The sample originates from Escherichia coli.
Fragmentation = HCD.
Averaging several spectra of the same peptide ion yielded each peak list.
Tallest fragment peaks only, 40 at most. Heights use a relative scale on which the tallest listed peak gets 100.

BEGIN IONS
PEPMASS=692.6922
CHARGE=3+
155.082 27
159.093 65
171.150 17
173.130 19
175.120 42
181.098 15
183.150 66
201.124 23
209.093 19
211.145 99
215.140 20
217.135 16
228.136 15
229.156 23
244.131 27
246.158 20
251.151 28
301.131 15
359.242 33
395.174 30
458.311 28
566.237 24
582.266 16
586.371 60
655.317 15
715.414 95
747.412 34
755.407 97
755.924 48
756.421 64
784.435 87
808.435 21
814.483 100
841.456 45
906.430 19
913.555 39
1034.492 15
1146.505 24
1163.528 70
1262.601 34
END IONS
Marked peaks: {"y1 +R": 175.12, "y2 +A": 246.16, "y3 +I": 359.24, "y4 +V": 458.31, "y5 +Q": 586.37, "y6 +E": 715.41, "y7 +V": 814.48, "y8 +V": 913.56, "y13^2": 755.92, "y14^2 +G": 784.44, "y15^2 +N": 841.46, "b2 +Q(pyro)P": 209.09, "b3 +W": 395.17, "b5 +NG": 566.24, "b8 +PSR": 906.43, "b9 +Q": 1034.49, "b10 +E": 1163.53, "b10^2": 582.27, "b11 +V": 1262.60, "y13-17^2": 747.41, "b10-17": 1146.51, "a2": 181.10, "internal GP": 155.08, "internal QV": 228.14, "internal WN": 301.13, "W immonium": 159.09, "y13^2+i": 756.42}
Assignment: Q(pyro)PWNGPSRQEVVEQVIAR
Chance of being right: 99%
Lower-ranked matches: none found
Modified residues: cyclisation to pyroglutamate on Q1
Molecular formula: C91H142N28O28
Calculated mass: 2075.0548 Da
Explained intensity: 70%
Bonds covered: 14 of 17
Order not fixed by the main ion series: Q1-P2, P6-R8